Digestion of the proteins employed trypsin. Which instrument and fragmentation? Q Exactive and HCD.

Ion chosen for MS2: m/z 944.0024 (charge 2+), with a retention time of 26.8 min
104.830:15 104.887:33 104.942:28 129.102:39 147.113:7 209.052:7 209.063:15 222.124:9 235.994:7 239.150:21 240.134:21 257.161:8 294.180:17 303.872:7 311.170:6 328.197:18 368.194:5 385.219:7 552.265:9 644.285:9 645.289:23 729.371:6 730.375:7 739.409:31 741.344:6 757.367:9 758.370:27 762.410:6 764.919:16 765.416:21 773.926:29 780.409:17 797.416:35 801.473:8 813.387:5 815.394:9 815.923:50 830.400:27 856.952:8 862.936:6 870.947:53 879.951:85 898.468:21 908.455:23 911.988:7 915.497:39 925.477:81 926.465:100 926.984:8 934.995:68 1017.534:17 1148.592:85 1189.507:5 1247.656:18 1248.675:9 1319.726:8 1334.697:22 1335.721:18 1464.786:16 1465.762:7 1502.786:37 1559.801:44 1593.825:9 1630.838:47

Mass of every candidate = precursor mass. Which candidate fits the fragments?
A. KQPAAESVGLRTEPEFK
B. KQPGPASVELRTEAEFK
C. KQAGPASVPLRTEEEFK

Option C, KQAGPASVPLRTEEEFK. b and y ions with a match: 10 for A, 11 for B and 20 for C.

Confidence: very high, 99%
Marked peaks: y1 147.113, y2 294.180, y4 552.265, y9 1148.592, y10 1247.656, y11 1334.697, y13 1502.786, y14 1559.801, y14²⁺ 780.409, y15 1630.838, y15²⁺ 815.923, y16²⁺ 879.951, b2 257.161, b3 328.197, b4 385.219, b8 739.409, b14 1464.786, b15 1593.825, b15²⁺ 797.416, b16²⁺ 870.947, y1-H2O 129.102, b2-H2O 239.150, b2-NH3 240.134, b3-NH3 311.170, b4-NH3 368.194, p-H2O²⁺ 934.995